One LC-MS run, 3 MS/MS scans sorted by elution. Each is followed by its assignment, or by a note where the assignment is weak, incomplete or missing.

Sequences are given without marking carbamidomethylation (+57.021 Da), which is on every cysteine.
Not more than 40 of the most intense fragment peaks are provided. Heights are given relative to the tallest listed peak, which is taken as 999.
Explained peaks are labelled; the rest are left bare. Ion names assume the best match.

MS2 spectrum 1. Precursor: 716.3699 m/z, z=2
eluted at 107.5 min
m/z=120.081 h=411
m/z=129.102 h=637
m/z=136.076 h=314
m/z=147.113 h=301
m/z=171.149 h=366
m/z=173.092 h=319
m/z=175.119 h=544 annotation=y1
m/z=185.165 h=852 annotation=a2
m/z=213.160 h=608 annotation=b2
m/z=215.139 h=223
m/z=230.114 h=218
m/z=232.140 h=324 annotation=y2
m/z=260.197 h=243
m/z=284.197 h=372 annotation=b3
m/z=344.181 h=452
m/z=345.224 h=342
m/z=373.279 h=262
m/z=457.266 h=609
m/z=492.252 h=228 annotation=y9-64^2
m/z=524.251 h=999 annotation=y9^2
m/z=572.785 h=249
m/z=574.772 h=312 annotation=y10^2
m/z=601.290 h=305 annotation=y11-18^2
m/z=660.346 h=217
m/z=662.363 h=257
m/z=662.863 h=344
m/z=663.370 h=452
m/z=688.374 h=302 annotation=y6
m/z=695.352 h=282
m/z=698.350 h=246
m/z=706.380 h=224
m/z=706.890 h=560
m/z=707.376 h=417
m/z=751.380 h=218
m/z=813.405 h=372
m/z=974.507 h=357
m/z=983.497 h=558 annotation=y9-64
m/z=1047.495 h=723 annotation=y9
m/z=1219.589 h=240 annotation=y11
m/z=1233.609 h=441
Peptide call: VIATPDM(+15.99)M(+15.99)PLVGR (70%)
Measured neutral mass: 1430.725 Da

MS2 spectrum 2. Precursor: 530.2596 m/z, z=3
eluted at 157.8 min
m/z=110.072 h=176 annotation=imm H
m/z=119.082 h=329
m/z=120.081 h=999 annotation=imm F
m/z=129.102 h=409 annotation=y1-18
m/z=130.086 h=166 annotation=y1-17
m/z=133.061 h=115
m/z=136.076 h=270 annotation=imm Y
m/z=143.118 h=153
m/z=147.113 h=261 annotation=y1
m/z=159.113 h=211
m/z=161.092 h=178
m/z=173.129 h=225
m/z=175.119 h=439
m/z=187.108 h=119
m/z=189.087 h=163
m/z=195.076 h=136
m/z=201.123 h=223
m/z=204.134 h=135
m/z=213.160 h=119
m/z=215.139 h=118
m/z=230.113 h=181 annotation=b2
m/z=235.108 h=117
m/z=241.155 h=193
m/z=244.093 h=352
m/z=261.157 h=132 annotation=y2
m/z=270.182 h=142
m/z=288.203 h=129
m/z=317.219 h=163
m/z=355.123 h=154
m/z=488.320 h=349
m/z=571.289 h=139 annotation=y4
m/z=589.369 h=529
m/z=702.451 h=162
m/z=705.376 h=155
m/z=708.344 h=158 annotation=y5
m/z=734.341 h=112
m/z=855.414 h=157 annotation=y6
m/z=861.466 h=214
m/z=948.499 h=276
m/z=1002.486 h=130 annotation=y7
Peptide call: TQDQLFFHFYNK selected as M+1 (99%)
Modified residues: none; Share of listed intensity explained: 36%; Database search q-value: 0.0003; Measured neutral mass: 1587.757 Da (M+1 peak)

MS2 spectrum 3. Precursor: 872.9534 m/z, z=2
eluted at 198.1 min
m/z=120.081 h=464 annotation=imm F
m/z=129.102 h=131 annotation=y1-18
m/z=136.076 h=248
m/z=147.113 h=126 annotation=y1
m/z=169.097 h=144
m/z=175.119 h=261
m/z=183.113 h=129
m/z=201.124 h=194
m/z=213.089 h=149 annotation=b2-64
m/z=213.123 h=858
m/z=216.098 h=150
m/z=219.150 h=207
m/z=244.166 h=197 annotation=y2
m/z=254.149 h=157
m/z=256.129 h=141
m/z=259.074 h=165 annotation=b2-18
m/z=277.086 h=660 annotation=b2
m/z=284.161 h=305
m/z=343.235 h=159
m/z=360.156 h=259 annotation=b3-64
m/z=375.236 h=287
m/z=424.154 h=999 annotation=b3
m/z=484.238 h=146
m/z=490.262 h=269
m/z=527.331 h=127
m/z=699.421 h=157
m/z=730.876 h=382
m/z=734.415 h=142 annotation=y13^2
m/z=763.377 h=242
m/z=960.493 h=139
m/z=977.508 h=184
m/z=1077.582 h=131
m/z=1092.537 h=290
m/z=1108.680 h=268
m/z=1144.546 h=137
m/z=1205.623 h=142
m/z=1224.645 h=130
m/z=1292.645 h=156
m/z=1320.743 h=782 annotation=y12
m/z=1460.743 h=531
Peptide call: M(+15.99)EFPDPVIELAIEPK selected as M+1 (55%)
Measured neutral mass: 1743.892 Da (M+1 peak)

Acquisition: The proteins underwent trypsin digestion. Instrument and fragmentation method: Q Exactive, HCD.